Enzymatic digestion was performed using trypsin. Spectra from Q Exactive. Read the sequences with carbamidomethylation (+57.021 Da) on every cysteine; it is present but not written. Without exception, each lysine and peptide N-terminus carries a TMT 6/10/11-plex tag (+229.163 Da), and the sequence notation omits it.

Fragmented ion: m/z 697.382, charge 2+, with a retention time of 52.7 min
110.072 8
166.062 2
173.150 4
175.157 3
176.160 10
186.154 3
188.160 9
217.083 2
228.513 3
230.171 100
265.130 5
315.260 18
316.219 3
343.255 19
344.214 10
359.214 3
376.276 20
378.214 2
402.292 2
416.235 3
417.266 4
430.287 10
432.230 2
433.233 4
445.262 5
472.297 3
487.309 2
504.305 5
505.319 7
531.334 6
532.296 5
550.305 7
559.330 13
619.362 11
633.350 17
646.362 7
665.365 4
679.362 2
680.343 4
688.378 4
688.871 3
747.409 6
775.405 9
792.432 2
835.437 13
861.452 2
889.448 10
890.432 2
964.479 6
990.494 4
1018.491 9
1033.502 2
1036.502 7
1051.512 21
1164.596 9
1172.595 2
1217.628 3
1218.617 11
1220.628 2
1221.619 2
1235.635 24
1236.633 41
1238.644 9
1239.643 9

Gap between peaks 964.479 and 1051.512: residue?
For a gap of 87.033, the match is serine (S), with residue mass 87.032.

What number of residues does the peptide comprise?
8 residues.

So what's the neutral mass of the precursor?
Using (m/z − 1.00728) × 2, the mass is 1392.749 Da.

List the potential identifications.
LSESENEK
Match confidence: 99%

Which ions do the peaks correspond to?
230.171  intact tag
315.260  a1
343.255  b1
376.276  y1
402.292  a2
430.287  b2
487.309  y2-18
505.319  y2
531.334  a3
559.330  b3
619.362  y3
646.362  b4
688.378  p-18^2+
688.871  p-17^2+
747.409  a5
775.405  b5
835.437  y5
861.452  a6
889.448  b6
964.479  y6
990.494  a7
1018.491  b7
1033.502  y7-18
1051.512  y7

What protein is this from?
Heat shock protein 104 (HSP104, P31539), residues 561 to 568.

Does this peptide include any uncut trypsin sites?
No, none.

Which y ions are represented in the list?
y1, y2, y3, y5, y6 and y7.

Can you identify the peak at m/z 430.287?
That's b2 at m/z 430.287, in other words the first 2 residues (LS), charge 1+.